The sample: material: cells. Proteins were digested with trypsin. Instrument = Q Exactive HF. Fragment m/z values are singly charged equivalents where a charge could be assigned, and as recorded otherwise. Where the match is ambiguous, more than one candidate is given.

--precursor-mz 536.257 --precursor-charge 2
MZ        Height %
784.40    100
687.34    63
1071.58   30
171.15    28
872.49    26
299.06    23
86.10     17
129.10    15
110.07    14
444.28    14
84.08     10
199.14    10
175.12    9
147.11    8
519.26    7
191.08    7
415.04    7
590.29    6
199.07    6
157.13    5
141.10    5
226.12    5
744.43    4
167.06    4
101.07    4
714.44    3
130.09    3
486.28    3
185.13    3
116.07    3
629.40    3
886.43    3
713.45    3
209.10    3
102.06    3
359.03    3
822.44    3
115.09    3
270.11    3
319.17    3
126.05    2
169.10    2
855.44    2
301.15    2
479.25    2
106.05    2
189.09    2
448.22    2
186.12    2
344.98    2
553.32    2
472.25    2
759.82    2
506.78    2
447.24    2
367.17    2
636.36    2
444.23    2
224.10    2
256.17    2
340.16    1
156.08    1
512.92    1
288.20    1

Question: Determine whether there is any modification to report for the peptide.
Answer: None.

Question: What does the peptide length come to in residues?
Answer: 11 residues in total.

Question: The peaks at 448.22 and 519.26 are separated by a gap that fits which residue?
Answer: Observed difference: 71.04. Matching residue: alanine (A). Residue mass: 71.04.

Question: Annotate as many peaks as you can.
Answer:
175.12,y1 +R
319.17,y3 +SG
448.22,y4 +E
519.26,y5 +A
590.29,y6 +A
687.34,y7 +P
784.40,y8 +P
855.44,y9 +A
199.07,b2-H2O
270.11,b3-H2O
367.17,b4-H2O
102.06,a1
189.09,a2
141.10,internal AP-CO
169.10,internal AP

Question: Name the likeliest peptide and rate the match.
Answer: ESAPPAAESGR, secure, 99%

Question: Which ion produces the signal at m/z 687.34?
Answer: What appears at m/z 687.34 is y7, namely the last 7 residues (PAAESGR), charge 1+.

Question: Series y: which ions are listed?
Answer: y1, y3, y4, y5, y6, y7, y8 and y9.